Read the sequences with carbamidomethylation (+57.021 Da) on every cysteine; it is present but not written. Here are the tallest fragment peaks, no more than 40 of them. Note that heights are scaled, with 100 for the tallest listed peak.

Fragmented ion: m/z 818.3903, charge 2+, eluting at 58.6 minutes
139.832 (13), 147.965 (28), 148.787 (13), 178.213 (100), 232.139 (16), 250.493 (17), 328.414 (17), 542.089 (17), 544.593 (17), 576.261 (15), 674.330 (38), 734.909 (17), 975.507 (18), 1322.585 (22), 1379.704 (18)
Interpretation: K[GG]ACGNFGIPCELR - 60%
Precursor neutral mass: 1634.766 Da
Marked peaks:
674.33 → y(5)
1322.59 → y(11)

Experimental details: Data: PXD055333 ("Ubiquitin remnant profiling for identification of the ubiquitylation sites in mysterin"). The sample derives from Homo sapiens. Sample conditions: strain: HEK293T; material: cells; genotype: mysterin RZ finger mutant (H4509A) overexpression; extract: K-ε-GG ubiquitin remnant peptide enrichment. The digest was prepared with trypsin. The measurements used Orbitrap Fusion Lumos as the mass spectrometer and HCD for fragmentation.